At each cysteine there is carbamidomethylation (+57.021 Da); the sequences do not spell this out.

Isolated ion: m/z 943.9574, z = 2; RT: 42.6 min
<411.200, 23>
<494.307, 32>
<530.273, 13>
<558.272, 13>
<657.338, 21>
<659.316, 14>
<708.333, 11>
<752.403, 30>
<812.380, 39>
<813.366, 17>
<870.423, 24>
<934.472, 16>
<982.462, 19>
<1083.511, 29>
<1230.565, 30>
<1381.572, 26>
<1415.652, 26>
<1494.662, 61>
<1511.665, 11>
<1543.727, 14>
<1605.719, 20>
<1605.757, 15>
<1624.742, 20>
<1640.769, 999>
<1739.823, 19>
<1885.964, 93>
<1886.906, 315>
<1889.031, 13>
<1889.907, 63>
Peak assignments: int. PQGQ at 411.200, y4+ at 494.307, int. PQGQF at 558.272, b6+ at 657.338, int. PQGQFT at 659.316, y13++ at 708.333, y7+ at 752.403, y15-NH3++ at 812.380, y16++ at 870.423, y9+ at 982.462, y10+ at 1083.511, y11+ at 1230.565, y13+ at 1415.652, y14+ at 1543.727, y15+ at 1640.769, y16+ at 1739.823, precursor+ at 1886.906
Sequence: FVPQGQFTDDSGNPHIK 0.99
Modified residues: none; Molecular formula: C84H123N23O27; Precursor mass error: +2.3 ppm; Explained intensity: 82%; Protein: DUF4843 domain-containing protein (D1632_03605, A0A3M7LHJ0); Position in protein: 252-268; Species: Chryseobacterium nematophagum; Precursor neutral mass: 1885.900 Da; Cleavage: one end was not made by the enzyme

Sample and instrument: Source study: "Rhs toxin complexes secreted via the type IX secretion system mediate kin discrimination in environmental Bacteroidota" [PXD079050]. Sample source (organism): Chryseobacterium nematophagum. Conditions of this sample: material: culture supernatant (secreted proteins); genotype: wild type; time: overnight culture; extract: TCA precipitation. Digestion: trypsin. Tandem mass spectra were obtained on timsTOF HT.